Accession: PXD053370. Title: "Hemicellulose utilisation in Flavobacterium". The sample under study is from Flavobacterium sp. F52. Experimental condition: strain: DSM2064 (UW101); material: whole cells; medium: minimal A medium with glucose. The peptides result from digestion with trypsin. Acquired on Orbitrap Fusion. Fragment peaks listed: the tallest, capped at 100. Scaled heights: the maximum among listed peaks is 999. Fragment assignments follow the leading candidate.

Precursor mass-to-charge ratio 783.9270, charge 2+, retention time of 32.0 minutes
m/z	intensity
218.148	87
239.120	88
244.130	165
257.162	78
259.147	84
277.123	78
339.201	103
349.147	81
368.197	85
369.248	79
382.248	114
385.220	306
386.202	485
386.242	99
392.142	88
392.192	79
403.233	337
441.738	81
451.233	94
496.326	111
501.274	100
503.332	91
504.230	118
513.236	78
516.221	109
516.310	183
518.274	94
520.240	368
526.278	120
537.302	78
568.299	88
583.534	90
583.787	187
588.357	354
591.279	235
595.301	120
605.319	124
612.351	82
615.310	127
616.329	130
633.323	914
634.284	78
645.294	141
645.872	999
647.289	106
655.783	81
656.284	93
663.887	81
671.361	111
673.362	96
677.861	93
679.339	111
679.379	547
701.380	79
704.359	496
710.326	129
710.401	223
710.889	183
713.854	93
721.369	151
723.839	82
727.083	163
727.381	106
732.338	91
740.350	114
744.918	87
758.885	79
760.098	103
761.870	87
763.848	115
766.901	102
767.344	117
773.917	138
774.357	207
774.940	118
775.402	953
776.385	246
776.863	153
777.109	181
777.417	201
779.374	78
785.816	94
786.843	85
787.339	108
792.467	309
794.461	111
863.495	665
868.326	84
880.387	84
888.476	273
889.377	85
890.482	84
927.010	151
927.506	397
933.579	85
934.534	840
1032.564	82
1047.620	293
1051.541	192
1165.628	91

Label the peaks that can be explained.
- 403.233: y(3) +QQK
- 516.310: y(4) +I
- 679.379: y(5) +Y
- 792.467: y(6) +L
- 863.495: y(7) +A
- 934.534: y(8) +A
- 1047.620: y(9) +L
- 588.357: y(10)++ +K
- 645.872: y(11)++ +D
- 710.401: y(12)++ +E
- 277.123: b(2) +FE
- 392.142: b(3) +D
- 520.240: b(4) +K
- 633.323: b(5) +L
- 704.359: b(6) +A
- 775.402: b(7) +A
- 888.476: b(8) +L
- 1051.541: b(9) +Y
- 526.278: b(9)++
- 710.889: b(12)++ +IQQ
- 257.162: y(2)-H2O
- 385.220: y(3)-H2O
- 386.202: y(3)-NH3
- 701.380: y(12)-H2O++
- 615.310: b(5)-H2O
- 774.940: precursor-H2O++
- 244.130: int(DK)
- 369.248: int(LAAL)

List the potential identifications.
FEDKLAALYIQQK
Probability correct: 0.99

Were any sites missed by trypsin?
Number missed: 1, directly after K4.

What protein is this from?
Pyruvate dehydrogenase E1 component subunit alpha (pdhA, A0AA94F2J4, Flavobacterium columnare), residues 22 to 34; it is shared, with other genes numbering 3.